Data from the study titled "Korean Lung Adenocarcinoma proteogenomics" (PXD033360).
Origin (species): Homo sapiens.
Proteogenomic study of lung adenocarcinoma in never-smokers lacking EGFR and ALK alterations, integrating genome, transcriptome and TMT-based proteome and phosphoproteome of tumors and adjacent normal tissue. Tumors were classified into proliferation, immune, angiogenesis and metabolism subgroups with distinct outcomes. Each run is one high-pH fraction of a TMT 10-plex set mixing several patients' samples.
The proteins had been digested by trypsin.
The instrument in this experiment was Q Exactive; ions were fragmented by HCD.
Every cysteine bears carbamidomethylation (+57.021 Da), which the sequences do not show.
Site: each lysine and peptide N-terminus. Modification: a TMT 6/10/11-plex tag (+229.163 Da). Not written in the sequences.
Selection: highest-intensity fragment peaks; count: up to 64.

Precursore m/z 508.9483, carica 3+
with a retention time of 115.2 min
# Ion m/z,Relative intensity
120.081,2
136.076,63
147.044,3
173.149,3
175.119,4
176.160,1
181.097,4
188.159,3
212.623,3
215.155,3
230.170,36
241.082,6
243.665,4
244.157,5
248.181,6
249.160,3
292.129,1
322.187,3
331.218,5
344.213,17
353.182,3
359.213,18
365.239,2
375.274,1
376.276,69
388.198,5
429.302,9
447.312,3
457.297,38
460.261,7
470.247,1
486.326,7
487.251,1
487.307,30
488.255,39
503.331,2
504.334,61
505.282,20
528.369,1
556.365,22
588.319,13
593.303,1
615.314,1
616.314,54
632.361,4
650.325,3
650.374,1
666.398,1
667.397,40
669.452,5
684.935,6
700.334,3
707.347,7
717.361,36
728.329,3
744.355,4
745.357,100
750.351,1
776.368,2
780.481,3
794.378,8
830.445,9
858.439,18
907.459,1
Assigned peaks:
| m/z | ion |
|---|---|
| 376.276 | y1 +K |
| 504.334 | y2 +Q |
| 667.397 | y3 +Y |
| 780.481 | y4 +L |
| 359.213 | b1 +E |
| 488.255 | b2 +E |
| 616.314 | b3 +Q |
| 745.357 | b4 +E |
| 858.439 | b5 +L |
| 486.326 | y2-H2O |
| 487.307 | y2-NH3 |
| 244.157 | y2-NH3^2 |
| 650.374 | y3-NH3 |
| 470.247 | b2-H2O |
| 728.329 | b4-NH3 |
| 331.218 | a1 |
| 460.261 | a2 |
| 588.319 | a3 |
| 717.361 | a4 |
| 830.445 | a5 |
| 292.129 | YQ internal |
| 136.076 | imm(Y) |
| 230.170 | whole tag |
ID: EEQELYQK
P(correct): 99%
Other contenders: none in contention
Modifications: only the fixed ones
Theoretical neutral mass: 1523.8237 Da
Intensity explained: 74%
Protein: Unconventional myosin-VI (MYO6, Q9UM54)
Protein positions: 491-498
Protein's organism: Homo sapiens
Measured neutral mass: 1523.823 Da
Stretches of unproven order: none